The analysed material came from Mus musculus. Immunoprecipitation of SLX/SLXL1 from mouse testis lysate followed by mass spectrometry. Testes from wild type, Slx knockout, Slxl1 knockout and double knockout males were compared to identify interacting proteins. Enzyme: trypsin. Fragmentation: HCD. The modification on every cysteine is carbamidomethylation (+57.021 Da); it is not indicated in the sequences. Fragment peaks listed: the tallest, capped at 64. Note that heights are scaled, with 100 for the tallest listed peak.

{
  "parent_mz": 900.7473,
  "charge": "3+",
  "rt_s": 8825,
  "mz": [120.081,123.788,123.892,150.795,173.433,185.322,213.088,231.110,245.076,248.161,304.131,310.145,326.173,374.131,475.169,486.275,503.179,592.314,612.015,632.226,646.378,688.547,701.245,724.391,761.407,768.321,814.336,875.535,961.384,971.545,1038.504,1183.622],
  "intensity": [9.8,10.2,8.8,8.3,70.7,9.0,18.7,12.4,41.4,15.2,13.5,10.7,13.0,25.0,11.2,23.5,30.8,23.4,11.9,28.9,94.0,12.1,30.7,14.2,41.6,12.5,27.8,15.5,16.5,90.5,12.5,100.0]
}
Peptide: QFDEESLESFSSMPDPIDPTTVTK [60%]
Interpreted peaks:
- 120.081: imm F
- 213.088: int(PD)
- 245.076: int(DE)
- 248.161: y2
- 326.173: int(DPI)
- 374.131: b3-NH3
- 486.275: y9++
- 503.179: b4-NH3
- 592.314: y11++
- 632.226: b5-NH3
- 646.378: y6
- 761.407: y7
- 961.384: b8-NH3
- 971.545: y9
- 1183.622: y11